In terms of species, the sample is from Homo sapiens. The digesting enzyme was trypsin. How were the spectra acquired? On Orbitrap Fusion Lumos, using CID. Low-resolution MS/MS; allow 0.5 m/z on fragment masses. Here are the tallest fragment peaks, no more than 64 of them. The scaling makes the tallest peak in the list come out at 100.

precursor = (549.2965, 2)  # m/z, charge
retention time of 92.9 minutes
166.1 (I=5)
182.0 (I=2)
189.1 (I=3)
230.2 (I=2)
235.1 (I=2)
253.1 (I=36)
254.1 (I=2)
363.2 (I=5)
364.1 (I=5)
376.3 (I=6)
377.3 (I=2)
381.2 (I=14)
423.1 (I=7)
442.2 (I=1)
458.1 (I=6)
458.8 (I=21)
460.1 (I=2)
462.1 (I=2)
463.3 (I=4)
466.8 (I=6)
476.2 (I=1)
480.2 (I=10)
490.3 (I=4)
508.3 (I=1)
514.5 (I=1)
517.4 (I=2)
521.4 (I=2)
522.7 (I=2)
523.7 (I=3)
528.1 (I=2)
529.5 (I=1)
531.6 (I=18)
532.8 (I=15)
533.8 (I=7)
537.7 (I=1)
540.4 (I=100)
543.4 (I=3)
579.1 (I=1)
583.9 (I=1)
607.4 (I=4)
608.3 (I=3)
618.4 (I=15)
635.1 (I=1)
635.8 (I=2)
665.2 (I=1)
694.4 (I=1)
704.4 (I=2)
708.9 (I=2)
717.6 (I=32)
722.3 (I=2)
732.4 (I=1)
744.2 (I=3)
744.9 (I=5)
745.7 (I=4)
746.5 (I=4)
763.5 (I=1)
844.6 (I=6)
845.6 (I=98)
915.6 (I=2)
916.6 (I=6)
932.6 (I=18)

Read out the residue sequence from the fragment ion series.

The precursor appears at m/z 549.2965 with charge 2+; its neutral mass is 1096.578 Da.

In the y series, reading runs from the C-terminus and begins at water plus a proton (19.018):
y1 166.1: +147.1 = perhaps F, or M(+15.99)
y2 253.1: +87.0 = S
y3 381.2: +128.1 = Q
y4 480.2: +99.0 = V
What is left from the last y ion to MH+: 617.4 = a gap, not read here

With a proton (1.007) as the starting point, the b ladder from the N-terminus reads:
b2 490.3: +489.3 = tentatively E + M, or F + L/I, or L/I + M(+15.99), or P + Y, after taking off the terminal +229.16, order unknown
b3 618.4: +128.1 = Q
b4 717.6: +99.2 = V
b5 845.6: +128.0 = Q
b6 932.6: +87.0 = S
Spacing between the final b ion and MH+ minus water: 147.0 = perhaps F, or M(+15.99)

These singly charged ions give only part of the sequence: {489.3}QVQS{147.1}.

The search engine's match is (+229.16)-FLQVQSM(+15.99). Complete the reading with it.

(+229.16)-FL weighs 489.315, for the gap of 489.3.
M(+15.99) weighs 147.035, for the gap of 147.1.
The peptide's calculated mass is 1096.579 Da.

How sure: confident, 99%
Peaks accounted for:
- 166.1: y1+
- 253.1: y2+
- 381.2: y3+
- 480.2: y4+
- 490.3: b2+
- 618.4: b3+
- 717.6: b4+
- 845.6: b5+
- 932.6: b6+
- 363.2: y3-H2O+
- 364.1: y3-NH3+
- 463.3: y4-NH3+
- 704.4: y6-NH3+
- 540.4: precursor-H2O++